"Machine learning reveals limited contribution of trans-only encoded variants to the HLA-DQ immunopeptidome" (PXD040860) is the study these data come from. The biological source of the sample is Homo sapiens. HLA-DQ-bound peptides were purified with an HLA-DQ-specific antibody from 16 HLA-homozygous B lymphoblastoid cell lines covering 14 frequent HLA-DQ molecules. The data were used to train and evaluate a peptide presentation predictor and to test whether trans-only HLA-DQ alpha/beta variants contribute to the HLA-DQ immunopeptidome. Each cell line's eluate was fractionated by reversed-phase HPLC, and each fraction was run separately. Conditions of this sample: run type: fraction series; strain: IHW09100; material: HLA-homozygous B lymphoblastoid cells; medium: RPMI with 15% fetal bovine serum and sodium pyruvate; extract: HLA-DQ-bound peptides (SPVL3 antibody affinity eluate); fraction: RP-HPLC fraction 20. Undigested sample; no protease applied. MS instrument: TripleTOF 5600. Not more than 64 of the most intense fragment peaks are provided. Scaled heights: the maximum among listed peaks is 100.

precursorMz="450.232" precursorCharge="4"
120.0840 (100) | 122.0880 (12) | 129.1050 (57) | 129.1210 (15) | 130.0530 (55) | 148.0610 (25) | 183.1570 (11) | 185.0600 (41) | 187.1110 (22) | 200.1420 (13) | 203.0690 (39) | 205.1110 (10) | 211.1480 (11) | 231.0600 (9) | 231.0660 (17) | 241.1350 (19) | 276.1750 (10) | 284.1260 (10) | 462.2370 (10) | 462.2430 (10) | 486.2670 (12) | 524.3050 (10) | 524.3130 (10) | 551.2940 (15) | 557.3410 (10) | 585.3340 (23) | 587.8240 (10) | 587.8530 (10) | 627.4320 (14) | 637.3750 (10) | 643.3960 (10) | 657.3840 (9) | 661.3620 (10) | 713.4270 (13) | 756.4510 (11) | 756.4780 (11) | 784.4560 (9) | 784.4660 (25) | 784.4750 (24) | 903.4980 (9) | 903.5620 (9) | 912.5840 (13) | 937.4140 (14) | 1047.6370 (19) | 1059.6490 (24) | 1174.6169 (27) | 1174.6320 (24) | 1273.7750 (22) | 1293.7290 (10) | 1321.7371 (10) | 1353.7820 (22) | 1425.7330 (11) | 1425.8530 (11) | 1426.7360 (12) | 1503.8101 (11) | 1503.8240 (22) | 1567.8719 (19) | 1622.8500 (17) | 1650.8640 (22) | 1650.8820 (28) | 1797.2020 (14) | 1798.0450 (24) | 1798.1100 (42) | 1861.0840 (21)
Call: DDVDFKAKVTRVEFE (0.90)
Modifications: none | Chemical formula: C80H124N20O27 | Backbone bonds with an ion: 4 of 14 | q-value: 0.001 | From protein: Hypoxia up-regulated protein 1 (HYOU1, Q9Y4L1) | Location: 335-349 | Protein's organism: Homo sapiens | Neutral mass: 1796.899 Da | Stretches of unproven order: V3-D4, F5-E13
What each peak is: immonium F at 120.0840, y1-18 at 130.0530, y1 at 148.0610, a2 at 203.0690, b2 at 231.0600, b10-18^2 at 551.2940, y5-18 at 661.3620, y13^2 at 784.4560, y11 at 1353.7820, b13 at 1503.8101, y13 at 1567.8719, b14 at 1650.8640